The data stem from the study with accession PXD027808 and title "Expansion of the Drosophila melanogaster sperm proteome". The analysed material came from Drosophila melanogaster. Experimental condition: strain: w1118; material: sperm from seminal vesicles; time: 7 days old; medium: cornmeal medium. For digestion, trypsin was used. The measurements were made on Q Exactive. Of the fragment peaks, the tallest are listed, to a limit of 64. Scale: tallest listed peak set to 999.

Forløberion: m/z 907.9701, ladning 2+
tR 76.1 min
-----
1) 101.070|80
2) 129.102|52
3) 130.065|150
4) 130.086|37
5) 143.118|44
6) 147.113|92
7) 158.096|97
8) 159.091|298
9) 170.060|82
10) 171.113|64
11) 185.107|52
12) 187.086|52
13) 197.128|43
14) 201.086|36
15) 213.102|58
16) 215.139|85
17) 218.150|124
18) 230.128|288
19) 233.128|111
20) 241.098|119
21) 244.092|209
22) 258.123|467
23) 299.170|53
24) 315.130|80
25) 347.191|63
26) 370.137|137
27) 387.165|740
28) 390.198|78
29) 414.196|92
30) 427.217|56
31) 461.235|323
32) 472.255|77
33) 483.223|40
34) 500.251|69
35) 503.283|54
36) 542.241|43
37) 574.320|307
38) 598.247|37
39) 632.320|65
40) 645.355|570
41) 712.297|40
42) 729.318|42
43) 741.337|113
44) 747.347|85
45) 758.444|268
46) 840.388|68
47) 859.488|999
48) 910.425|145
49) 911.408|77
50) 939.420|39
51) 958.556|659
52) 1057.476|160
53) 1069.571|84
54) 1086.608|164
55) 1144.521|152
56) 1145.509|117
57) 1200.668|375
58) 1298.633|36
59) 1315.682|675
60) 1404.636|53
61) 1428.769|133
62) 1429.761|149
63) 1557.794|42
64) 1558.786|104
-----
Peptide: WAEIDNQVTLALNEAK, probability 99%
PTMs: none; Elemental formula: C80H127N21O27; Error: +2.5 ppm; Intensity explained: 74%; Backbone bonds with an ion: 14 of 15; Protein: Male fertility factor kl3 (kl-3, A8Y5B7); Protein positions: 344-359; Organism: Drosophila melanogaster; Residues the ladder does not order: W1-A2
Fragment annotation: {"859.49": "y8", "387.17": "b3", "1315.68": "y12", "958.56": "y9", "645.36": "y6", "258.12": "b2", "1200.67": "y11", "461.24": "y4", "574.32": "y5", "159.09": "W immonium", "230.13": "a2", "758.44": "y7", "244.09": "internal-NE", "1086.61": "y10", "1429.76": "y13 iso1", "1428.77": "y13", "218.15": "y2", "147.11": "y1", "215.14": "internal-TL", "101.07": "Q immonium", "315.13": "internal-NEA", "472.26": "a4", "500.25": "b4", "347.19": "y3", "129.10": "y1-H2O", "197.13": "internal-TL-H2O", "729.32": "b6", "1557.79": "y14", "712.30": "b6-NH3", "939.42": "b8-NH3", "130.09": "y1-NH3", "201.09": "internal-AE"}
Likely interfering peptide: VAQDPTEVTNM[+15.9949]NPYSFYDELQDK [z=3] - b2 171.11, b3 299.17, y3 390.20, b4 414.20, y4 503.28, y5 632.32, b7 741.34, y6 747.35, y8 1057.48, y9 1144.52, y11 1404.64